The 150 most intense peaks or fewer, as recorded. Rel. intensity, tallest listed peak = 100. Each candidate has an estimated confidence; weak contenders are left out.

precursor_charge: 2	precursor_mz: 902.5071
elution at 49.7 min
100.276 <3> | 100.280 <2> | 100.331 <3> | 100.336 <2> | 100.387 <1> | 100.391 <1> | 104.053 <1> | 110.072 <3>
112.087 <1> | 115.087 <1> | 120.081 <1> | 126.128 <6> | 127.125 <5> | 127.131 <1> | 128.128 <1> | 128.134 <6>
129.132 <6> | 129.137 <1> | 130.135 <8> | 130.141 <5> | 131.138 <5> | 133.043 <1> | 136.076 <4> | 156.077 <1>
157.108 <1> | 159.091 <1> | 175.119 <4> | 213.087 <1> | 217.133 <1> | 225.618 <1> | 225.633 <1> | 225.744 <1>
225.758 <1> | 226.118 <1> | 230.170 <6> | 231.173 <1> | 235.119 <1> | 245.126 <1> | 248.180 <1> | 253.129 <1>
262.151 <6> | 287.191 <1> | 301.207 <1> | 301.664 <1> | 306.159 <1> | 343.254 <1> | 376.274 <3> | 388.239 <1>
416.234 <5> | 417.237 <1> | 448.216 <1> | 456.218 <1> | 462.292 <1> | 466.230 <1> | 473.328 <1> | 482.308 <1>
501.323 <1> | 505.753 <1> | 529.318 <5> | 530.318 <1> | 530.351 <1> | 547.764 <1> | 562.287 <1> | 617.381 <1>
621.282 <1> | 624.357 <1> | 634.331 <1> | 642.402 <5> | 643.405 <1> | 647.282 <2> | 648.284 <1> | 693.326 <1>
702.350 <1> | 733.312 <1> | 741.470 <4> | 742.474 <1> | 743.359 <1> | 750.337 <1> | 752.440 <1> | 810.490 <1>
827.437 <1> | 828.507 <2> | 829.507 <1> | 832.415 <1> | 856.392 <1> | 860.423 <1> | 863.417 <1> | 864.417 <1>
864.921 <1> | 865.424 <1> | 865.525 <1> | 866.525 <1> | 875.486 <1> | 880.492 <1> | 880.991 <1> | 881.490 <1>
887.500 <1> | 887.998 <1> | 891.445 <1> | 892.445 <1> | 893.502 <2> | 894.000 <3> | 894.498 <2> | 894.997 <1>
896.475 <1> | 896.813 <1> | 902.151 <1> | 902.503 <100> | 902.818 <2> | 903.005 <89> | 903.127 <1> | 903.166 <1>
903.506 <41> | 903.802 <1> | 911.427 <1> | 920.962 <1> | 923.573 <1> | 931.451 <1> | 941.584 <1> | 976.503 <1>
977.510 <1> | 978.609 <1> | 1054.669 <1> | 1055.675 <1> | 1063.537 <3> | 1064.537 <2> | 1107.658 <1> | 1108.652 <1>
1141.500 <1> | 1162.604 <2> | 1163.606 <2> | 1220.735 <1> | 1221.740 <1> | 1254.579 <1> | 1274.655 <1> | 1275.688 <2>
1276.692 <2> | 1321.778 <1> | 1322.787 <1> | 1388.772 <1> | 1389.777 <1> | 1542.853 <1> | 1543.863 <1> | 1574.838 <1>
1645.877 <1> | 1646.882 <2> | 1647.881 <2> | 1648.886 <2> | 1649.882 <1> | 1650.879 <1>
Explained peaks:
112.087 → imm R-NH3
126.128 → tag reporter
127.125 → tag reporter
127.131 → tag reporter
128.128 → tag reporter
128.134 → tag reporter
129.132 → tag reporter
129.137 → tag reporter
130.135 → tag reporter
130.141 → tag reporter
131.138 → tag reporter
157.108 → y1-H2O
175.119 → y1
230.170 → cleaved tag
231.173 → cleaved tag M+1
245.126 → y2-NH3
262.151 → y2
287.191 → b1
388.239 → a2
416.234 → b2
417.237 → b2 M+1
448.216 → y4
501.323 → a3
529.318 → b3
530.318 → b3 M+1
642.402 → b4
643.405 → b4 M+1
733.312 → y7-NH3
741.470 → b5
742.474 → b5 M+1
750.337 → y7
810.490 → b6-H2O
828.507 → b6
829.507 → b6 M+1
863.417 → y8
864.417 → y8 M+1
865.424 → y8 M+2
893.502 → precursor-H2O 2+
894.000 → precursor-H2O 2+ M+1
894.498 → precursor-H2O 2+ M+2
894.997 → precursor-H2O 2+ M+3
902.503 → precursor 2+
903.005 → precursor 2+ M+1
903.506 → precursor 2+ M+2
923.573 → b7-H2O
941.584 → b7
976.503 → y9
977.510 → y9 M+1
1054.669 → b8
1055.675 → b8 M+1
1063.537 → y10
1064.537 → y10 M+1
1162.604 → y11
1163.606 → y11 M+1
1275.688 → y12
1276.692 → y12 M+1
1388.772 → y13
1389.777 → y13 M+1
1542.853 → b13
1543.863 → b13 M+1
Leading candidate: [TMT6plex]-GEIIVSLLNTSGESR 99%
PTMs: a TMT 6/10/11-plex tag on the N-terminus
Molecular formula: C74[13C]4H135N20[15N]O27
Matched intensity: 80%
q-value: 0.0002
Neutral mass: 1803.000 Da

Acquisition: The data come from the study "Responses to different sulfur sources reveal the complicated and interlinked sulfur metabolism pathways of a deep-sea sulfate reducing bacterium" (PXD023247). Sample: Oceanidesulfovibrio marinus. Sample conditions: run type: fraction series; strain: CS1; material: cells. Digest: trypsin. Peptides were fragmented with HCD and the spectra were recorded on Q Exactive Plus.